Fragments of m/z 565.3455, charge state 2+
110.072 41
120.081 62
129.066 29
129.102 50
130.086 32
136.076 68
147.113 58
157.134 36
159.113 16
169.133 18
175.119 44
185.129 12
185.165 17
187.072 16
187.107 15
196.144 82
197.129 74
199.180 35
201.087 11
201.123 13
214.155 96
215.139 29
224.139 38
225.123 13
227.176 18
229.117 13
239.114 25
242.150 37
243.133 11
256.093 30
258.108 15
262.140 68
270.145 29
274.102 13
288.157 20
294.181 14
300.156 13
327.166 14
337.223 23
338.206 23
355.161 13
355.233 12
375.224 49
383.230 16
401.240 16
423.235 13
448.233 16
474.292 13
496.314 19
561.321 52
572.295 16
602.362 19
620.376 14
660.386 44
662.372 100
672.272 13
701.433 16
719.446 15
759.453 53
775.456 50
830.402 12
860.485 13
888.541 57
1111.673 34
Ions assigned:
m/z 147.113: y1
m/z 262.140: y2
m/z 375.224: y3
m/z 474.292: y4
m/z 561.321: y5
m/z 662.372: y6
m/z 775.456: y7
m/z 888.541: y8
m/z 242.150: b2
m/z 355.233: b3
m/z 129.102: y1-H2O
m/z 130.086: y1-NH3
m/z 224.139: b2-H2O
m/z 225.123: b2-NH3
m/z 337.223: b3-H2O
m/z 338.206: b3-NH3
m/z 214.155: a2
m/z 270.145: int. TSV-H2O
m/z 288.157: int. TSV
m/z 401.240: int. ITSV
First choice: QILITSVIDK [99%]
Modified residues: none; Formula: C51H92N12O16; Precursor error: +0.9 ppm; Intensity explained: 43%; Bonds covered: 8 of 9; Measured neutral mass: 1128.676 Da; Order not fixed by the main ion series: Q1-I2

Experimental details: Species listed for the study: Spodoptera frugiperda and Trichoplusia ni. Sample details: strain: Sf21; material: cells; extract: tryptic peptides, high pH reversed-phase prefractionated; method: MaxQuant Andromeda peak list, HCD FTMS. enzyme=trypsin. The software merged each recognised isotope cluster into one peak at charge 1.